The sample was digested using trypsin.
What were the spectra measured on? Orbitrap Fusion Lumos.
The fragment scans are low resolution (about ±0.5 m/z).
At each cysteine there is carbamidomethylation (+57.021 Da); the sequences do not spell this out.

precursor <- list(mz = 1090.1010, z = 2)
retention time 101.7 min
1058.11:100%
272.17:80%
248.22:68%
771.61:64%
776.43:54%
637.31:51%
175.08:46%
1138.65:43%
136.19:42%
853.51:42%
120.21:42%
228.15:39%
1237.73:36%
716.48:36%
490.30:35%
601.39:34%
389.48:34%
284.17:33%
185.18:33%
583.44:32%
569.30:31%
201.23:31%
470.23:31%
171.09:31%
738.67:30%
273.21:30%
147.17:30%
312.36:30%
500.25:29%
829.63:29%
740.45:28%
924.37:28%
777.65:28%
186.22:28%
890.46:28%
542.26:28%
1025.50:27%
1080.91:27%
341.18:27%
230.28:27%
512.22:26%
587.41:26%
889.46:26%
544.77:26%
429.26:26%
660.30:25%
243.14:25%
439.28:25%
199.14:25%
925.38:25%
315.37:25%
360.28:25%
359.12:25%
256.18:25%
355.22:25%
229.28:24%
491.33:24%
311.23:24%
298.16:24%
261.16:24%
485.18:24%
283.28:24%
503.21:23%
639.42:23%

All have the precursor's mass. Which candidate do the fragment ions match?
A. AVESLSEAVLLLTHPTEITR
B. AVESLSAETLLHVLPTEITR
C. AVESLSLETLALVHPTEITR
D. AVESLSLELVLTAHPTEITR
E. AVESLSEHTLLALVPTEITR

The peptide is AVESLSLELVLTAHPTEITR (D).

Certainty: almost certain
Peak annotations: b2 = 171.09, y1 = 175.08, a3 = 272.17, y3 = 389.48, b5 = 500.25, b6-H2O = 569.30, b6 = 587.41, y6 = 716.48, y13²⁺ = 740.45, y7 = 853.51, y9 = 1025.50, y10 = 1138.65, y11 = 1237.73